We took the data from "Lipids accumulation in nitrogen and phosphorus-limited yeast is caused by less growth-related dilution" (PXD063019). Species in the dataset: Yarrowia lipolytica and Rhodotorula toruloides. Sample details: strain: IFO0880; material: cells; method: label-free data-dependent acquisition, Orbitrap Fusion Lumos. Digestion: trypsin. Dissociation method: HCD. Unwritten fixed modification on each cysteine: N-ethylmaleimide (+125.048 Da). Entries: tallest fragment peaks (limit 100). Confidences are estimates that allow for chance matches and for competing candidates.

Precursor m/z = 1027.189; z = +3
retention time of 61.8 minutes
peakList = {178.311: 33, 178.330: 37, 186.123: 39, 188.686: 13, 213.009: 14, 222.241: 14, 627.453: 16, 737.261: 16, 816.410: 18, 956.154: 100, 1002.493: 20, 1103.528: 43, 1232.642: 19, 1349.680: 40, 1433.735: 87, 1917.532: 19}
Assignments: y26+++ 956.154 | y26++ 1433.735 | y10 1103.528 | y24++ 1349.680 | a2 186.123 | y9 1002.493 | y22++ 1232.642 | y7 816.410
Candidate: NVPAPHHERPQTVAIESITADIEENGVR
Probability: 60%
Precursor neutral mass: 3078.545 Da